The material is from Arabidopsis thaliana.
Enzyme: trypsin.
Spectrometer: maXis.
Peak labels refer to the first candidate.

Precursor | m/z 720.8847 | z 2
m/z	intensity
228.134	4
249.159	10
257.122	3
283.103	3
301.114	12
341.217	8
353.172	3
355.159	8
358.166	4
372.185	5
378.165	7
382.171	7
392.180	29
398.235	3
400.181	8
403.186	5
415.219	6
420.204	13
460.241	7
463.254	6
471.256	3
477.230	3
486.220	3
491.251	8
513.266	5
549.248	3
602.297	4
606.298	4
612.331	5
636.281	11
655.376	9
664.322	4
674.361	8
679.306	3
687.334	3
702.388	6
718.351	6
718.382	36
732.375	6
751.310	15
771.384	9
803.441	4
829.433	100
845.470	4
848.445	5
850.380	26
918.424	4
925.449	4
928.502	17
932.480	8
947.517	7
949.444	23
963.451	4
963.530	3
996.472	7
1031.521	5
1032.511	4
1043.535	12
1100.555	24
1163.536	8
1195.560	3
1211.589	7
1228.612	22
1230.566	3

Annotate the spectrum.
int. QGD at 301.114, b3+ at 341.217, b4+ at 398.235, int. VQGD at 400.181, y7++ at 415.219, y3+ at 420.204, b5+ at 513.266, y11-NH3++ at 606.298, b6+ at 612.331, y6+ at 732.375, y7+ at 829.433, y8+ at 928.502, y9+ at 1043.535, y10+ at 1100.555, y11-NH3+ at 1211.589, y11+ at 1228.612

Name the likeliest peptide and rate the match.
IVQGDVPQALMNR, probability 99%
Probable co-eluting peptide: LYDVVVDSEDTGK, charge 2, m/z 720.35; its peaks: b3+ at 392.180, b4+ at 491.251, y5+ at 549.248, y6+ at 636.281, y7+ at 751.310, y8+ at 850.380, y9+ at 949.444, y11+ at 1163.536